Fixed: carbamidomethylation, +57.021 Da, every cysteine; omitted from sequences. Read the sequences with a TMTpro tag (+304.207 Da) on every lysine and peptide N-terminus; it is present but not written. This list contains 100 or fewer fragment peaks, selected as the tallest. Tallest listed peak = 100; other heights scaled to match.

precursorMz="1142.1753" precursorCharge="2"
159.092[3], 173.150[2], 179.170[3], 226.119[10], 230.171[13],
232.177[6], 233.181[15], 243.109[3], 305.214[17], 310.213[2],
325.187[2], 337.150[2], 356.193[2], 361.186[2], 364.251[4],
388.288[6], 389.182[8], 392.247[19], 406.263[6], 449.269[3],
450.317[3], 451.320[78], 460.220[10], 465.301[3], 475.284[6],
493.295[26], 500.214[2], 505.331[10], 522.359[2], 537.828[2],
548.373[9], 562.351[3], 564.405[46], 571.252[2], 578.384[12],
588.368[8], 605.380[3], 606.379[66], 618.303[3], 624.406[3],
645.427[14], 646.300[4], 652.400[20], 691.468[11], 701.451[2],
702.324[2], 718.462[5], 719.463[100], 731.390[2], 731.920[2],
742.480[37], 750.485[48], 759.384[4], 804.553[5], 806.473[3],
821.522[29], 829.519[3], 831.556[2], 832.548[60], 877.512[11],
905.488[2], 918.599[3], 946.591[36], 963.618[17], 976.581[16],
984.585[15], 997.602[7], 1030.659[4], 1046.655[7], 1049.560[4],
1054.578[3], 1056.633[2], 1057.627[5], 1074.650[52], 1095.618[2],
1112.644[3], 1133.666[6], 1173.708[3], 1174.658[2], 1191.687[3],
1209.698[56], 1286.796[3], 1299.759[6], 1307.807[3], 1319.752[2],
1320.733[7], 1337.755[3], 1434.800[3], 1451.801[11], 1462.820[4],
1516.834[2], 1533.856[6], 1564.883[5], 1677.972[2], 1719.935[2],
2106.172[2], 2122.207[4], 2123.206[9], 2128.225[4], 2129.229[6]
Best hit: STLLINQPQYAWLK
Assignment confidence: confident
Precursor mass error: +3.4 ppm
Explained intensity: 73%
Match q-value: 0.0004
Protein match: Alpha-aminoadipic semialdehyde dehydrogenase (ALDH7A1, P49419)
Position in protein: 30-43
Taxon: Homo sapiens
What each peak is: y1 451.32; y2 564.41; y3 750.49; y4 821.52; y5 984.59; y6 1112.64; y7 1209.70; y8 1337.76; y9 1451.80; y10 1564.88; y11 1677.97; b1 392.25; b2 493.30; b3 606.38; b4 719.46; b5 832.55; b6 946.59; b7 1074.65; b9 1299.76; b10 1462.82; b11 1533.86; b12 1719.94; y6-NH3 1095.62; y8-NH3 1320.73; b2-H2O 475.28; b3-H2O 588.37; b4-H2O 701.45; b7-H2O 1056.63; b7-NH3 1057.63; b11-NH3 1516.83; a1 364.25; a2 465.30; a3 578.38; a4 691.47; a5 804.55; a6 918.60; a7 1046.66; parent-NH3++ 1133.67; internal QP 226.12; internal NQ 243.11; internal INQ 356.19; internal PQY 389.18; internal PQYA 460.22; internal PQYAW 646.30; internal PQYAWL 759.38; immonium W 159.09; tag ion 305.21

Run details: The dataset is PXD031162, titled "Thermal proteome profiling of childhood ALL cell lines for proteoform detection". Sample species: Homo sapiens. Thermal proteome profiling of 20 childhood B cell precursor acute lymphoblastic leukemia cell lines was used to detect functional proteoform groups from peptide melting curves and to link proteoform thermal stability to drug sensitivity. Each TMTpro 16-plex set combines eight heating temperatures (41–63 °C) of two cell lines and was deeply fractionated by HiRIEF before LC-MS/MS. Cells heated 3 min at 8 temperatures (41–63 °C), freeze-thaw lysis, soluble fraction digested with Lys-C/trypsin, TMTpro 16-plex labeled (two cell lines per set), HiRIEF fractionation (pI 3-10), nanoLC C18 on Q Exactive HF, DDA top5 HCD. Conditions of this sample: material: cells; health: childhood B cell precursor acute lymphoblastic leukemia; extract: soluble protein after heat treatment; fraction: 56. The peptides result from digestion with trypsin. Instrument: Q Exactive HF; fragmentation: HCD.